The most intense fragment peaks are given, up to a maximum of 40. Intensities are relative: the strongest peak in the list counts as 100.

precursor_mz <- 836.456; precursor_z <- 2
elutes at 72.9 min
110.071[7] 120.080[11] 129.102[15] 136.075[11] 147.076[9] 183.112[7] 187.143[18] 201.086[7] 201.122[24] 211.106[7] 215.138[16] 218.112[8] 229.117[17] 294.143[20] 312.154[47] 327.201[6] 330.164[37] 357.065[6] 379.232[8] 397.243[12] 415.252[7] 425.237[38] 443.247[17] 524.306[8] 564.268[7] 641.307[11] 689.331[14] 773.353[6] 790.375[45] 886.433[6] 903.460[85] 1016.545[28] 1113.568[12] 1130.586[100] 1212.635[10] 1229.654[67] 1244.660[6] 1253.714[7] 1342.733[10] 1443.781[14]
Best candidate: EVTIVNILTNRSNAQ (prob. 0.99)
Molecular formula: C70H122N22O25; Calculated monoisotopic mass: 1670.8951 Da; Backbone bonds with an ion: 11 of 14; Protein: Annexin A2 (ANXA2, P07355); Location: 53-67
Interpreted peaks: y1 147.076 | int TI-CO 187.143 | y2-NH3 201.086 | a2 201.122 | b2-H2O 211.106 | int TI 215.138 | y2 218.112 | b2 229.117 | b3-H2O 312.154 | int IVN 327.201 | b3 330.164 | a4 415.252 | b4-H2O 425.237 | b4 443.247 | b5-H2O 524.306 | y6 689.331 | y7-NH3 773.353 | y7 790.375 | y8-NH3 886.433 | y8 903.460 | y9 1016.545 | y10-NH3 1113.568 | y10 1130.586 | y11-NH3 1212.635 | y11 1229.654 | b11 1253.714 | y12 1342.733 | y13 1443.781

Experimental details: The sample comes from Homo sapiens. Conditions of this sample: material: tumor tissue; clinical group: clear cell renal cell carcinoma; extract: HLA class II peptides (Tü39 and L243 immunoprecipitation). Undigested sample; no protease applied. Precursors were fragmented using HCD; instrument: LTQ Orbitrap.